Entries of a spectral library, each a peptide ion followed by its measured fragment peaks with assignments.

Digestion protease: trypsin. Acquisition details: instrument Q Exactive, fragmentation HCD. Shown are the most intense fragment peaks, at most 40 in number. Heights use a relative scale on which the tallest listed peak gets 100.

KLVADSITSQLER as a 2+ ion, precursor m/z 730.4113
183.149, 24; 187.070, 30 [AD internal]; 197.128, 11 [IT-H2O internal];
197.165, 18; 209.104, 9; 215.139, 9 [IT internal];
216.098, 8 [SQ internal]; 217.136, 7; 224.176, 18 [b(2)-H2O];
242.150, 10 [QL internal]; 243.110, 7; 244.093, 68;
269.124, 27; 287.135, 9 [y(2)-NH3]; 311.172, 11 [SQL-H2O internal];
317.219, 15; 323.245, 10 [b(3)-H2O]; 329.184, 18 [SQL internal];
357.179, 17; 359.121, 19; 428.250, 17;
431.262, 19; 483.222, 9; 511.210, 16;
554.258, 8; 632.331, 9 [y(5)]; 644.379, 10;
672.406, 15; 733.383, 47 [y(6)]; 787.434, 9;
846.456, 24 [y(7)]; 882.541, 7; 902.453, 31;
933.502, 98 [y(8)]; 1016.541, 8; 1048.525, 55 [y(9)];
1087.535, 40; 1119.565, 100 [y(10)]; 1218.630, 94 [y(11)];
1331.722, 29 [y(12)]
Confidence: 99%